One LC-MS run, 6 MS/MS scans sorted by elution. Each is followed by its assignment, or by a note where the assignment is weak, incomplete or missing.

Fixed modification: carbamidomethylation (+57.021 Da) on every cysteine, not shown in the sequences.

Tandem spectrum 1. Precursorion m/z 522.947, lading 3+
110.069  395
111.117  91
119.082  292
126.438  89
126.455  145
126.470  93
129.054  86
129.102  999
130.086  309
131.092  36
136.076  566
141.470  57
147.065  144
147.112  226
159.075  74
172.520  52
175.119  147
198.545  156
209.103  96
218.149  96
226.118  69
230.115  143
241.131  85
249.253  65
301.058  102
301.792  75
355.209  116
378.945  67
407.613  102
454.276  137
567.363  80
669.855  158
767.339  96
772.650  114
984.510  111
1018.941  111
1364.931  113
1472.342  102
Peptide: unassigned

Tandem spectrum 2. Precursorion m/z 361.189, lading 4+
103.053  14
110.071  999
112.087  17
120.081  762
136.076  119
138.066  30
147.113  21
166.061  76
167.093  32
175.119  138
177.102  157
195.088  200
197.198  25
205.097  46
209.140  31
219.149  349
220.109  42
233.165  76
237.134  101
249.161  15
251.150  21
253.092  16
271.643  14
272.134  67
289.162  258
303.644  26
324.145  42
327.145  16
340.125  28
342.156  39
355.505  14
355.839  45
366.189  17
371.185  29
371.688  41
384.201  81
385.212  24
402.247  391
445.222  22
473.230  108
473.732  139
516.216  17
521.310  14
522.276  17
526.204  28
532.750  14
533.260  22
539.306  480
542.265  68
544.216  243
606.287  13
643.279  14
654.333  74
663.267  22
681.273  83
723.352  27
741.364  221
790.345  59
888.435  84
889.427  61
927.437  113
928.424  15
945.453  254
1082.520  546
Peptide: no peptide assigned

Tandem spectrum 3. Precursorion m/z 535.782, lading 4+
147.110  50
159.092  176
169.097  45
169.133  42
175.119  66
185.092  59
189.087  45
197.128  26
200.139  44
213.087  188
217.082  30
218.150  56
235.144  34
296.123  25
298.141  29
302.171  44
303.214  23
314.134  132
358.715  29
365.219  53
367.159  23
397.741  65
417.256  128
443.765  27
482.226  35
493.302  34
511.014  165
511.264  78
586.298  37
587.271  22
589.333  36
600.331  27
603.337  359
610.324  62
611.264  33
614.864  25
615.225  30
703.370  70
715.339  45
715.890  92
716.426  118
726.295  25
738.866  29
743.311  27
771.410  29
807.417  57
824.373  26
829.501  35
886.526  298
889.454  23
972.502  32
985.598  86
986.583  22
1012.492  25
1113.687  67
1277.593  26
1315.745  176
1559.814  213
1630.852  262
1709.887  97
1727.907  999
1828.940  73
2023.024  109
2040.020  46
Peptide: unknown

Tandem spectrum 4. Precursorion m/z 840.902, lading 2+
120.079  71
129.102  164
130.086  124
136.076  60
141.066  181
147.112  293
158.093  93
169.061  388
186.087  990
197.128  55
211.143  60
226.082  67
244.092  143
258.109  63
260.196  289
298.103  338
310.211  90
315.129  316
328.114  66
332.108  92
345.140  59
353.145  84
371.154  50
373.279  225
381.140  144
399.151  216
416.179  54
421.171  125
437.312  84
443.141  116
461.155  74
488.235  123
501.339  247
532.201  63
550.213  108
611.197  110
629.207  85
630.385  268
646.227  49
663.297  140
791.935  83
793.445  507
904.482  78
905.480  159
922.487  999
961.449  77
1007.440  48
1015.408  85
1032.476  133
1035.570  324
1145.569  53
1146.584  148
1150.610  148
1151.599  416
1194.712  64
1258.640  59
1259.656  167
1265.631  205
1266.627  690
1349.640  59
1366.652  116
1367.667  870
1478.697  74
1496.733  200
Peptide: none found

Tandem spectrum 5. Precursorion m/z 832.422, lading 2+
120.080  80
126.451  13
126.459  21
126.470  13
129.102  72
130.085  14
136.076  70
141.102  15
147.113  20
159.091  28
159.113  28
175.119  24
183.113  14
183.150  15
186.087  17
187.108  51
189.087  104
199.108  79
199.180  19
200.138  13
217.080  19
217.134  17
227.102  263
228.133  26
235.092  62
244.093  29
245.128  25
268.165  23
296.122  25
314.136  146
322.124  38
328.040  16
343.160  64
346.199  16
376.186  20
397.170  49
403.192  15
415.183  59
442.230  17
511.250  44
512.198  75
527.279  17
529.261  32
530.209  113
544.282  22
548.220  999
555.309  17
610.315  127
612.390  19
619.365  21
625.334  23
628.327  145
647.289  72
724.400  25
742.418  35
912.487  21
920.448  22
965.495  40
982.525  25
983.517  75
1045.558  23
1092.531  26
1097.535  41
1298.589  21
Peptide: not identified

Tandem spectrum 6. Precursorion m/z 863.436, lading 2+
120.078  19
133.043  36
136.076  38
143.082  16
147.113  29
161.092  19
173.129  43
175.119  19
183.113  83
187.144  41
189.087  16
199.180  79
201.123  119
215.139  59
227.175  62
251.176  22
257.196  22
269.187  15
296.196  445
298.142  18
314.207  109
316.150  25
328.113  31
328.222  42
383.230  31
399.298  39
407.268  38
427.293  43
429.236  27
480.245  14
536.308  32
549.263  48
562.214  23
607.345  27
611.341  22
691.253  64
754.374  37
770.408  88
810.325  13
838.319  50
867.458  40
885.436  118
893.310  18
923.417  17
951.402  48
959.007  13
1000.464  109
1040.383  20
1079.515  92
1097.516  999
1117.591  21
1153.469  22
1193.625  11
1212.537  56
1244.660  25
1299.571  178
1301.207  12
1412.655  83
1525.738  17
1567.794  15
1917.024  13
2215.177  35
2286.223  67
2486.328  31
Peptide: no reliable match

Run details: The sample was sourced from Sordaria macrospora. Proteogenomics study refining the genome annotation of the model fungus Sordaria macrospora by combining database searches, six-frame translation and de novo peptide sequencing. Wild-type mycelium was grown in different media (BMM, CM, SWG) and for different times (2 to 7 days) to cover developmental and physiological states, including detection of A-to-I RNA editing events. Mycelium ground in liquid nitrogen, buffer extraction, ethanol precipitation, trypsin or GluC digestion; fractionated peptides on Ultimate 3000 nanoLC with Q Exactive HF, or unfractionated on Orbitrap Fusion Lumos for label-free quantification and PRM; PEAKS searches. The sample: strain: R19027 (wild type); genotype: wild type; genome: PRJNA391581; material: mycelium; time: 7 days; medium: BMM liquid medium; method: trypsin digestion, pH 8. The digest was prepared with trypsin.